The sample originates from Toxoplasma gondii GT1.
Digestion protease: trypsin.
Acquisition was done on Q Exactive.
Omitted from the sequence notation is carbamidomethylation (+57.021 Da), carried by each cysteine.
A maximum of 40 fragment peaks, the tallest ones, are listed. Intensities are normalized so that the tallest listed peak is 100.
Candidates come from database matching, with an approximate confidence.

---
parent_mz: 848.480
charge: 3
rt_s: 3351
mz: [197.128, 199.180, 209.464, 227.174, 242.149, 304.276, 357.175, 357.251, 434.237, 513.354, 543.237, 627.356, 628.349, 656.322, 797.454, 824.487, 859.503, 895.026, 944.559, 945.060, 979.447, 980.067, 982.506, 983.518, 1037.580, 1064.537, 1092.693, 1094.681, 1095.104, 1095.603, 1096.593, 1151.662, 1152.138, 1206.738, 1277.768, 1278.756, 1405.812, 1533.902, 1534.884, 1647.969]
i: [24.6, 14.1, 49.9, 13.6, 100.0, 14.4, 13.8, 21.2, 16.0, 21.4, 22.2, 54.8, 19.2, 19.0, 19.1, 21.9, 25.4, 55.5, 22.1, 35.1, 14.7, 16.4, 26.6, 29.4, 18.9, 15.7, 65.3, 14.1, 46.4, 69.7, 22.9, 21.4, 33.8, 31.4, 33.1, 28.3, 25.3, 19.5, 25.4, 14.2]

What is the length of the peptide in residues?
The peptide is 24 residues long.

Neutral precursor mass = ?
2542.418 Da. Working: subtract the proton mass 1.00728 from the m/z, then multiply by 3.

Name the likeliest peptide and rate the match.
GALLDDAVAALQQANPQQLLRPLK, probability 0.99

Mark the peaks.
357.251 [y3], 513.354 [y4], 1092.693 [y9], 1206.738 [y10], 1277.768 [y11], 1405.812 [y12], 1533.902 [y13], 859.503 [y15++], 895.026 [y16++], 944.559 [y17++], 980.067 [y18++], 1037.580 [y19++], 1095.104 [y20++], 1151.662 [y21++], 242.149 [b3], 656.322 [b7], 199.180 [internal-LL-CO], 227.174 [internal-LL], 357.175 [internal-DAVA], 945.060 [y17++ isotope], 1095.603 [y20++ isotope]

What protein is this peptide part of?
HECT-domain (Ubiquitin-transferase) domain-containing protein (TGGT1_222430, S7W024), residues 1004 to 1027.

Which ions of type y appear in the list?
y3, y4, y9, y10, y11, y12, y13, y15, y16, y17, y18, y19, y20 and y21.